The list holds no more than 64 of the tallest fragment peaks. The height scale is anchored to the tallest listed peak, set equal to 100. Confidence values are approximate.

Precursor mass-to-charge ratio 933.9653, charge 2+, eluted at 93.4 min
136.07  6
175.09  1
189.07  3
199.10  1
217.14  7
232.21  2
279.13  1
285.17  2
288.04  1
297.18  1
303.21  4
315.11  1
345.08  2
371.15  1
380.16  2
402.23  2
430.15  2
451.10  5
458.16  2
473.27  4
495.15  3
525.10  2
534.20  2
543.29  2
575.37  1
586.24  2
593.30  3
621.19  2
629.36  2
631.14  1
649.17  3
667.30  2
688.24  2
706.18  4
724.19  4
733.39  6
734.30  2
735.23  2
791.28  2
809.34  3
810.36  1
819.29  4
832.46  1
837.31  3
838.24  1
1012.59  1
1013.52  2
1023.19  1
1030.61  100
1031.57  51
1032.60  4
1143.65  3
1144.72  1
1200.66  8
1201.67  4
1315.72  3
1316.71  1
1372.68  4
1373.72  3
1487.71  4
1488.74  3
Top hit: SEYDGDGIPTVFIAVAGR
Estimated probability: 0.99
Mods: none | Formula: C83H127N21O28 | Precursor mass error: +0.1 ppm | Explained intensity: 82% | Order not shown by the fragments: S1-E2, P9-T10, F12-I13, A16-G17
Ion assignments:
y1 175.09
y3 303.21
y4 402.23
y5 473.27
y7 733.39
y8 832.46
y10 1030.61
y11 1143.65
y12 1200.66
y13 1315.72
y14 1372.68
y15 1487.71
b2 217.14
b3 380.16
b4 495.15
b7 724.19
b8 837.31
b5-H2O 534.20
b6-H2O 649.17
b7-H2O 706.18
b8-H2O 819.29
a2 189.07
a8 809.34
imm. Y 136.07
y7 M+1 734.30
b8 M+1 838.24
y10 M+1 1031.57
y11 M+1 1144.72
y12 M+1 1201.67
y13 M+1 1316.71
y14 M+1 1373.72
y15 M+1 1488.74

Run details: Sample: Xenopus laevis. The protease here was trypsin. Acquisition details: instrument Orbitrap Fusion, fragmentation HCD. The fragment scans are low resolution (about ±0.5 m/z).